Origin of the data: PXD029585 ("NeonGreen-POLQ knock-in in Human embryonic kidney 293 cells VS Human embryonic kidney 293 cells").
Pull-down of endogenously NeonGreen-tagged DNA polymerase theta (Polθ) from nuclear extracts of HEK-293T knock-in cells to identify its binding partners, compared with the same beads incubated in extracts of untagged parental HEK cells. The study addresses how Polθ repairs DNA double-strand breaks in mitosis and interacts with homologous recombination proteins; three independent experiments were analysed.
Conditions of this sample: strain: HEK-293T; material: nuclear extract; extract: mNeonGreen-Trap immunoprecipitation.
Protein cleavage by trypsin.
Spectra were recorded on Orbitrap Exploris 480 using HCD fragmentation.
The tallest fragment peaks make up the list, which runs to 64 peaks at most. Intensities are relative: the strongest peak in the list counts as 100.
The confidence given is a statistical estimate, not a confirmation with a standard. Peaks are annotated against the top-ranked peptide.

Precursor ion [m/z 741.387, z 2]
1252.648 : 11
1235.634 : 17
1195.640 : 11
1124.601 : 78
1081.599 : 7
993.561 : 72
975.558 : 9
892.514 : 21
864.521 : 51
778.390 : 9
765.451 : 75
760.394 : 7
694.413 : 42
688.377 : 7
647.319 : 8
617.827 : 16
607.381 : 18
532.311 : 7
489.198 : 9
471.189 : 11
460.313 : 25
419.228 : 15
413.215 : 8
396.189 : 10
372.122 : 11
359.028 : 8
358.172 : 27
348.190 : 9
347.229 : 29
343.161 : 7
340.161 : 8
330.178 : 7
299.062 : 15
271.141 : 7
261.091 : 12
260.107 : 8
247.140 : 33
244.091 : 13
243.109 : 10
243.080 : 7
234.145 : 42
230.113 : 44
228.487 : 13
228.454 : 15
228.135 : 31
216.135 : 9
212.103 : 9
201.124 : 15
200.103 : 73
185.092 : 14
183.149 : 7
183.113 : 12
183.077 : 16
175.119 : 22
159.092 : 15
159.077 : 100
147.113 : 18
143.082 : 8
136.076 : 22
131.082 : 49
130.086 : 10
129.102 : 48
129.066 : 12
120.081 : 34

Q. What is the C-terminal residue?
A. K, that is, lysine.

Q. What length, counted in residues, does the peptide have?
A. Its length is 14 residues.

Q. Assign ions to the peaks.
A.
ion	m/z
y1	147.11
y2	234.15
y3	347.23
y4	460.31
y5	607.38
y6	694.41
y7	765.45
y8	864.52
y9	993.56
y10	1124.60
b2	159.08
b3	230.11
b4	358.17
y1-H2O	129.10
y1-NH3	130.09
y2-H2O	216.14
y9-H2O	975.56
y11-NH3	1235.63
y11-H2O²⁺	617.83
b3-H2O	212.10
b4-H2O	340.16
a2	131.08
a4	330.18
AA internal	143.08
LS-H2O internal	183.11
AQ internal	200.10
LS internal	201.12
ME-H2O internal	243.08
QM internal	260.11
ME internal	261.09
AAQ internal	271.14
SFL internal	348.19
ASFL internal	419.23
imm(F)	120.08

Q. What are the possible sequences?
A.
* SAAQMEVASFLLSK (very strong)

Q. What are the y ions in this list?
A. y1, y2, y3, y4, y5, y6, y7, y8, y9 and y10.